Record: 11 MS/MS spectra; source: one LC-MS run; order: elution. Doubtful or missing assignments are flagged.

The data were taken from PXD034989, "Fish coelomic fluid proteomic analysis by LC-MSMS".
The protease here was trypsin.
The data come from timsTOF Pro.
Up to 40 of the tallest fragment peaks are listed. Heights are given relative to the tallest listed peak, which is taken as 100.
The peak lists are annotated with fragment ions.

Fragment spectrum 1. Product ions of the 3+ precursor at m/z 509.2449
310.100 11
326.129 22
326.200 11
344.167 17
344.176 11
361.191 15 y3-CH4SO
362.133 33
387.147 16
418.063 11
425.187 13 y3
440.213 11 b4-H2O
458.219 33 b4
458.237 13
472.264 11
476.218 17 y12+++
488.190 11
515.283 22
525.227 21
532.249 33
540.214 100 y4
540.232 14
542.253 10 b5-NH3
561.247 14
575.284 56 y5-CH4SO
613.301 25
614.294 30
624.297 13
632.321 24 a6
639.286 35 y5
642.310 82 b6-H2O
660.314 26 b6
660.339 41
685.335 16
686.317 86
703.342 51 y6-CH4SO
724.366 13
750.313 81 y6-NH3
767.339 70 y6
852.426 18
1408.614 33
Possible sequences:
- VDKDTTVQVDMM(ox)K - 0.50
- VDKDTTVQVDM(ox)MK - 0.45

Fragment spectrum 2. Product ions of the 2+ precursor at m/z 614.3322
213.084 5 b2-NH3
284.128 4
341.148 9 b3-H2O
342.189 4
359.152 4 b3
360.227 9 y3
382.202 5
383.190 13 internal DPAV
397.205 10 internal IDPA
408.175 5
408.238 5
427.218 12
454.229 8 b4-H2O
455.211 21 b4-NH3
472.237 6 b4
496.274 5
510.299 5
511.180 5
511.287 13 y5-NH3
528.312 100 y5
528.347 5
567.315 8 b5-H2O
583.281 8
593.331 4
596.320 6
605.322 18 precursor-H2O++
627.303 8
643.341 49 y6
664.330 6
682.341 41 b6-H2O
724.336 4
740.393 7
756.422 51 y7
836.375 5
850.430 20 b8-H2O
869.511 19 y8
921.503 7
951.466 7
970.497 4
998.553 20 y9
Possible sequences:
- QTEIIDPAVNK - 0.90
- QTEILDPAVNK - 0.10
Precursor mass error: -0.7 ppm

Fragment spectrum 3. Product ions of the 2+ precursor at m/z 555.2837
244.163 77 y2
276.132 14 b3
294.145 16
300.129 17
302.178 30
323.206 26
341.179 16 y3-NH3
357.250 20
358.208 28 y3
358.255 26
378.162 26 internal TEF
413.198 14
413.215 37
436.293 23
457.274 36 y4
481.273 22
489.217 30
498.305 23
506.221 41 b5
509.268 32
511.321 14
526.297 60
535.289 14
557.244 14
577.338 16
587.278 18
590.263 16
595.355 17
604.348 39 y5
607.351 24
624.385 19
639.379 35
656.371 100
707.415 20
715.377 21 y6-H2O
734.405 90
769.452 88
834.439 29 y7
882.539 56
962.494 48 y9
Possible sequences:
- FGATEFVNPK - 0.99
Precursor mass error: -2.2 ppm

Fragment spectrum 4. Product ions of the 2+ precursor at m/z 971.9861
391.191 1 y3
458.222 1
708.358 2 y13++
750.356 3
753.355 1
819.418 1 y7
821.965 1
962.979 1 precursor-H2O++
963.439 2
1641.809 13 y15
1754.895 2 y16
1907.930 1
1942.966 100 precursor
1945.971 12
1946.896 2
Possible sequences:
- STIPEHSTASLSEVITDR - 0.90
Precursor mass error: -3.4 ppm

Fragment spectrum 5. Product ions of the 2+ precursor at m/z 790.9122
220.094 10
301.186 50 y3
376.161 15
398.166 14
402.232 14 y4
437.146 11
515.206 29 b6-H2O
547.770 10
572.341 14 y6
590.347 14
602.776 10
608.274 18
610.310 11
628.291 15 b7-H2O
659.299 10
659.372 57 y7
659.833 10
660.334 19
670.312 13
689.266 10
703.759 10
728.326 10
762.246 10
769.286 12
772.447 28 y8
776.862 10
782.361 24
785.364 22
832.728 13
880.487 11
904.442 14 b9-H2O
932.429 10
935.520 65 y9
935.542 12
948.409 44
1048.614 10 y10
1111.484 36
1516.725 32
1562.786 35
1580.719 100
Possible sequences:
- TSGEGTIYISGLTPGK - 0.90
Precursor mass error: +0.3 ppm

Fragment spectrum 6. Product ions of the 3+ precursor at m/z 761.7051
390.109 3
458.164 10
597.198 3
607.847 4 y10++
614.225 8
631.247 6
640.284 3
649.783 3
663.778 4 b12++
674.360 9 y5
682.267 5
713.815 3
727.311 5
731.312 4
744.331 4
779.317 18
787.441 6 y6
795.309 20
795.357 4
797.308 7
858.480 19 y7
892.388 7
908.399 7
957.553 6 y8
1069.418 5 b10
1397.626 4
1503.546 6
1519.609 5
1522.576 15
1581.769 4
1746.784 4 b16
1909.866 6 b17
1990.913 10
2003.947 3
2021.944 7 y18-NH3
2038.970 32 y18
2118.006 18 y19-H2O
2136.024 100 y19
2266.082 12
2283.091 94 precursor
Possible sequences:
- FPGDDASYTDKEVALHYLNK - 0.90
Precursor mass error: +3.5 ppm
Likely interfering peptide: C(cam)DNLQIPSMEC(cam)R, charge 2, m/z 761.82; its peaks: b3 390.109, b5 631.247, y5 682.267, b6 744.331, y6 779.317

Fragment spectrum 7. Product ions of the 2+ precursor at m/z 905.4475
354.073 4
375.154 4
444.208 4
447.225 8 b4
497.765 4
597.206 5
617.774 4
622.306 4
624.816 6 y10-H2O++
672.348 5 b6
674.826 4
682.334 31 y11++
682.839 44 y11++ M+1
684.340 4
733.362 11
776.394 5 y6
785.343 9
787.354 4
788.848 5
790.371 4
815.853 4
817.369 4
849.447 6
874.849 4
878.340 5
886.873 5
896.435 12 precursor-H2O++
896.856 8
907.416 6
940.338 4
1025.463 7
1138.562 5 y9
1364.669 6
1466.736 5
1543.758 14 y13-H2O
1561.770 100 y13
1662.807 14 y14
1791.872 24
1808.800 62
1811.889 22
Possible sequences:
- FTPTPQAYQC(cam)LELNK - 0.90
Precursor mass error: +2.1 ppm

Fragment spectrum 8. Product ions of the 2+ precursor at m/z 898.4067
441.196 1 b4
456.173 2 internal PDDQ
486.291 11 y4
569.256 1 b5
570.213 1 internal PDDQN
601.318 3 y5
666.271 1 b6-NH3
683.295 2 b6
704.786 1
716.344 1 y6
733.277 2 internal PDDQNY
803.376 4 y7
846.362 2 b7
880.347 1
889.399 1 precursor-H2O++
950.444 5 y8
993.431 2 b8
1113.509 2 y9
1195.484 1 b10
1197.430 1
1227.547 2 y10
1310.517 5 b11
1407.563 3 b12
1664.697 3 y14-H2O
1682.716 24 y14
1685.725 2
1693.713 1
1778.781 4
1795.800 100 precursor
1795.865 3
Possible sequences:
- IPDDQNYFSDDPLEK - 0.99
Precursor mass error: +2.2 ppm

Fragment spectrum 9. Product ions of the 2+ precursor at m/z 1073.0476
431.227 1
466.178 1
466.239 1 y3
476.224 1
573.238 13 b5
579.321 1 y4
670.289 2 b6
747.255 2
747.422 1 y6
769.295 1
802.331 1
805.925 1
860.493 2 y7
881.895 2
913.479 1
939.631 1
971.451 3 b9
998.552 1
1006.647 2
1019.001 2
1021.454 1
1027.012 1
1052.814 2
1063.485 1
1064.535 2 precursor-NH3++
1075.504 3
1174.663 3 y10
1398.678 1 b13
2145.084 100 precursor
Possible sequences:
- GTYHNPMAVSQVLPALYQR - 0.90
Precursor mass error: -1.4 ppm

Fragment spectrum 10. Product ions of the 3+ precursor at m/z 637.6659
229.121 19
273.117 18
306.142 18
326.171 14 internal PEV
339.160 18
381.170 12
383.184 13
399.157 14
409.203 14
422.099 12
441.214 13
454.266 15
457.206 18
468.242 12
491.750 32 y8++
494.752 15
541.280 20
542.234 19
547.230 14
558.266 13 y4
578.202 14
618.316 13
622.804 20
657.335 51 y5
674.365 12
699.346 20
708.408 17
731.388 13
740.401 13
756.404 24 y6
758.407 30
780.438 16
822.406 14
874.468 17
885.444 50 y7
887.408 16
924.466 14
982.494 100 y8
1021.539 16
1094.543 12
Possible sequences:
- ADLSLVASATPEVVYGYR - 0.90
Precursor mass error: -1.4 ppm

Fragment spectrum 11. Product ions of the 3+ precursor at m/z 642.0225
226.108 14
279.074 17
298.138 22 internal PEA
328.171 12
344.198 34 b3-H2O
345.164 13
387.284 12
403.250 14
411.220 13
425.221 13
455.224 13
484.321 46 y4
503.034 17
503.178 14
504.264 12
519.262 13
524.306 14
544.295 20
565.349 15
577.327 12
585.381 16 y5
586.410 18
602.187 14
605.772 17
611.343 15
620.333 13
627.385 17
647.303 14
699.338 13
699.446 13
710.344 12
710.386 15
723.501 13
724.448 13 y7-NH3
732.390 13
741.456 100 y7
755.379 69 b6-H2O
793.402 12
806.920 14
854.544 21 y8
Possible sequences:
- FTLFYTPEALVGTPIVR - 0.90
Precursor mass error: -2.6 ppm